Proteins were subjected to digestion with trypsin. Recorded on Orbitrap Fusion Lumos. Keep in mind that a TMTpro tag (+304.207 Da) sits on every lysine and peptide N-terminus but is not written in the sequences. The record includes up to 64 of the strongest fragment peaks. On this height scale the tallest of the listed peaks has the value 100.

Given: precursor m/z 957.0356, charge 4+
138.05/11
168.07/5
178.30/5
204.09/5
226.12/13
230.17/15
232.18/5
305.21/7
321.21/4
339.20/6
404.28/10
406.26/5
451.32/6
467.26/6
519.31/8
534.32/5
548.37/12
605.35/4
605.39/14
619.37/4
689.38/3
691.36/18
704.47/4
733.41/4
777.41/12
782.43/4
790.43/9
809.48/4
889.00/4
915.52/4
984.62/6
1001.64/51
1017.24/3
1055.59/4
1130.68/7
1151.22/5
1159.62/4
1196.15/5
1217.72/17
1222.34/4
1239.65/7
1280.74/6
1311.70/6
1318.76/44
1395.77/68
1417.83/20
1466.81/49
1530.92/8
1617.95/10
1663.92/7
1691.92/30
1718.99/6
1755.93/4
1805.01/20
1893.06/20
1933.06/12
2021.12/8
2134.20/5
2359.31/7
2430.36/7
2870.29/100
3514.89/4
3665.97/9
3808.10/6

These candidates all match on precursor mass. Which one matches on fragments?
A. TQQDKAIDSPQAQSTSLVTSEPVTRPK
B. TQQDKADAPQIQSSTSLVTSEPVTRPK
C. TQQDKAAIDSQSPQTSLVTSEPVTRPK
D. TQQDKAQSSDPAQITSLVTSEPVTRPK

The peptide is TQQDKADAPQIQSSTSLVTSEPVTRPK (B). Number of matched b and y ions: 17 for A, 26 for B, 17 for C and 17 for D.

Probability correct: 99%
Peak labels: int. PQ 226.12 | whole tag 305.21 | int. PQI 339.20 | b1 406.26 | y1 451.32 | int. PQIQ 467.26 | b2 534.32 | y2 548.37 | int. DKA 619.37 | b7-H2O^2 689.38 | y3 704.47 | b4 777.41 | y12^2 809.48 | y6-NH3 984.62 | y6 1001.64 | y7 1130.68 | y8 1217.72 | b6 1280.74 | y9 1318.76 | b7 1395.77 | y10 1417.83 | b8 1466.81 | y11 1530.92 | y12 1617.95 | a10 1663.92 | b10 1691.92 | y13 1718.99 | b11 1805.01 | y15 1893.06 | b12 1933.06 | y16 2021.12 | y17 2134.20 | y19 2359.31 | y20 2430.36